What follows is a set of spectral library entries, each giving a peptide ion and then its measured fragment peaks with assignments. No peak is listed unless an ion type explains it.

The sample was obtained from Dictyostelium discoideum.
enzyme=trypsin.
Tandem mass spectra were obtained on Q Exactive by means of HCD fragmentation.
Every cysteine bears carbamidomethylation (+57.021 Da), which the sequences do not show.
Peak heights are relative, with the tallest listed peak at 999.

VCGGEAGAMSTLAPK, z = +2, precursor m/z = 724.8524
129.103	282	y_1-H2O
130.086	98	y_1-NH3
133.043	257	imm. C(cam)
147.113	343	y_1
232.113	373	a_2
244.167	999	y_2
260.107	772	b_2
275.082	439	int(CGG)
315.205	318	y_3
404.127	298	int(CGGE)
503.193	147	b_5
616.364	315	y_6
818.440	101	y_8
875.472	627	y_9
946.507	738	y_10
1189.593	667	y_13
Match confidence: secure, 99%

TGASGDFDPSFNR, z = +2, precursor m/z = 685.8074
120.082	100	imm. F
131.082	99	a_2
145.061	23	int(SG)
159.077	472	b_2
175.120	73	y_1
185.093	57	int(PS)
216.099	27	int(GAS)
230.115	161	b_3
260.089	77	int(SGD)
289.160	54	y_2
299.137	27	b_4-H2O
435.155	19	int(GDFD)
603.292	51	y_5-NH3
620.317	999	y_5
735.346	96	y_6
882.416	103	y_7
997.435	51	y_8
1054.462	132	y_9
1141.499	107	y_10
Match confidence: secure, 99%